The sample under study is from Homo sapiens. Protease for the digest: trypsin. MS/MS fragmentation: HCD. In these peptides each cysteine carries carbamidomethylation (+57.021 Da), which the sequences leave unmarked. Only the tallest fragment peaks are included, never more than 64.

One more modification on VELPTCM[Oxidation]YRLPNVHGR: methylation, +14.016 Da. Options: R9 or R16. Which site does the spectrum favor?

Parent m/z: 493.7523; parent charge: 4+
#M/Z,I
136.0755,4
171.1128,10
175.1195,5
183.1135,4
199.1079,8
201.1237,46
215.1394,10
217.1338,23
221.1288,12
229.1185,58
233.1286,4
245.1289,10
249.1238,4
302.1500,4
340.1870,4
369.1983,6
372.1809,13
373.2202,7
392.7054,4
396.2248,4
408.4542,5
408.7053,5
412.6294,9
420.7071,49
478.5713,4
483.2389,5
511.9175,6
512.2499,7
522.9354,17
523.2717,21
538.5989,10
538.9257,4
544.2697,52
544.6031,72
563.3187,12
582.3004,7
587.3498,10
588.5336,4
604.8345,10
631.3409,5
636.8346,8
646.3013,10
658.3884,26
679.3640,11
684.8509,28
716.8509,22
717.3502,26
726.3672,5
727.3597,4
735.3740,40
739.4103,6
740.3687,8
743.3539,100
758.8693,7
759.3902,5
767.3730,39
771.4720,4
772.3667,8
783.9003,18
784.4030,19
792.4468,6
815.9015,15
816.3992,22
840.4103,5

Ion(s) y3 at 369.1983, y6 at 679.3640 and y7 at 792.4468: match for R9, no match for R16. The modification is located at R9, i.e. VELPTCM[Oxidation]YR[Methyl]LPNVHGR.

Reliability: confident, 99%
Annotation:
136.0755,imm Y
175.1195,y1
201.1237,a2
229.1185,b2
340.1870,y6(2+)
369.1983,y3
408.4542,y13(4+)
408.7053,y13(4+) iso1
511.9175,y12(3+)
512.2499,y12(3+) iso1
544.2697,y13(3+)
544.6031,y13(3+) iso1
563.3187,y9(2+)
604.8345,y10-CH4SO(2+)
636.8346,y10(2+)
679.3640,y6
684.8509,y11-CH4SO(2+)
716.8509,y11(2+)
717.3502,y11(2+) iso1
735.3740,y12-CH4SO(2+)
758.8693,y12-NH3(2+)
767.3730,y12(2+)
783.9003,y13-CH4SO(2+)
784.4030,y13-CH4SO(2+) iso1
792.4468,y7
815.9015,y13(2+)
816.3992,y13(2+) iso1